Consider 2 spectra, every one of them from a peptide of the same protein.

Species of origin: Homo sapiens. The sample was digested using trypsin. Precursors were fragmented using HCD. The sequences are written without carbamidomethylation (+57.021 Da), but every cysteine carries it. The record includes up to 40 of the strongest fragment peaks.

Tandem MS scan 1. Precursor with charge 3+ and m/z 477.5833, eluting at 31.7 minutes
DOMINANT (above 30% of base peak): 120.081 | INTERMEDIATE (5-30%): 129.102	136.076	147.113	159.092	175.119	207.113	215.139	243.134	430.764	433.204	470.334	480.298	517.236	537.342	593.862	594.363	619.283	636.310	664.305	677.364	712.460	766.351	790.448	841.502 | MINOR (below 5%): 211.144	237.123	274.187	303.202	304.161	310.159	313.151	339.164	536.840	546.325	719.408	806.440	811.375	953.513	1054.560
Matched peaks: {"y1": 147.113, "y3": 303.202, "y5": 546.325, "y6": 677.364, "y7": 790.448, "y8": 953.513, "y9": 1054.560, "y1-H2O": 129.102, "a2": 207.113, "imm. F": 120.081, "imm. Y": 136.076}
Candidates, best first: {"FSAATYLMDKVGK": "firm"}

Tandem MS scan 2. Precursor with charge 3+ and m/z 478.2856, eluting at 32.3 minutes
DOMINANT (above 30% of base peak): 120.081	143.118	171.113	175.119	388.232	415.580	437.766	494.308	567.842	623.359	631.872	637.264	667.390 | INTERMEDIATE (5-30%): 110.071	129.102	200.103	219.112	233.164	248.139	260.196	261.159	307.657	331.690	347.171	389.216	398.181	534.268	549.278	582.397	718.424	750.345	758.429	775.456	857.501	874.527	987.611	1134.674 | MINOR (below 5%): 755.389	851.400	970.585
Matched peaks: {"y1": 175.119, "y5++": 331.690, "y6": 775.456, "y6++": 388.232, "y7": 874.527, "y7++": 437.766, "y8": 987.611, "y8++": 494.308, "y9": 1134.674, "y9++": 567.842, "y10++": 631.872, "y11++": 667.390, "b2": 171.113, "y6-NH3": 758.429, "y7-NH3": 857.501, "y8-NH3": 970.585, "y10-NH3++": 623.359, "a2": 143.118, "internal-AQ": 200.103, "internal-FL-CO": 233.164, "internal-FL": 261.159, "internal-AQF": 347.171, "internal-QFL": 389.216, "imm. F": 120.081}
Candidates, best first: {"VAQFLVIYAPRR": "firm"}

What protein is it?
Rab3 GTPase-activating protein non-catalytic subunit (RAB3GAP2, Q9H2M9).

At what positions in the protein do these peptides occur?
VAQFLVIYAPRR (461-472), FSAATYLMDKVGK (1066-1078).

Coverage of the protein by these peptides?
Together they cover 25 out of 1393 residues (2%).